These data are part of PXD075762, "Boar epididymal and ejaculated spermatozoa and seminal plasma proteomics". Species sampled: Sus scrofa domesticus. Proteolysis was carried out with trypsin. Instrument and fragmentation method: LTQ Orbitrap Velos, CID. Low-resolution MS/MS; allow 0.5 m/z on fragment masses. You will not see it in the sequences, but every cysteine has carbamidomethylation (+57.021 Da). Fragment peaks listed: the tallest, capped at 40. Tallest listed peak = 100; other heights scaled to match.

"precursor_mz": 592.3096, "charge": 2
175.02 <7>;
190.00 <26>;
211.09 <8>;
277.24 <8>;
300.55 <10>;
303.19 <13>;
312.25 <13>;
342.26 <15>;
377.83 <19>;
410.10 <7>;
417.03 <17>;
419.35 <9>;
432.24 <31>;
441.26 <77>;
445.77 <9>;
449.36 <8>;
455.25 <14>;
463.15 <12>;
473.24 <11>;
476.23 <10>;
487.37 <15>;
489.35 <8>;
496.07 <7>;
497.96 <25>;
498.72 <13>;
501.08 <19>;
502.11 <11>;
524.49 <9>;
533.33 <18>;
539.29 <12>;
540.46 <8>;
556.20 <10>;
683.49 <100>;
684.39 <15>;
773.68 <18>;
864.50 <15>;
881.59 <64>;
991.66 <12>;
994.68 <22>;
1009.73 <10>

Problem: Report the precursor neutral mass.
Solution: The neutral mass is 1182.605 Da, from (m/z − 1.00728) × 2.

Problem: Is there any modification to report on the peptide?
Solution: Yes, it has acetylation on the N-terminus and oxidation on M1.

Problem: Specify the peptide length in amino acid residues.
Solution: Peptide length = 10 residues.

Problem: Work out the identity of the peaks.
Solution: y1 +R at 175.02; y4 +SQV at 489.35; y6 +PP at 683.49; y6²⁺ at 342.26; y8 +PT at 881.59; y8²⁺ at 441.26; y9 +L at 994.68; y9²⁺ at 497.96; b1 +[Acetyl]-M[Oxidation] at 190.00; b2 +L at 303.19; y8-NH3 at 864.50; y8-H2O²⁺ at 432.24; a4 at 473.24; y6 13C at 684.39

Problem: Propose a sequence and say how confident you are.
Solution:
1. [Acetyl]-M[Oxidation]LPTPPSQVR - 95%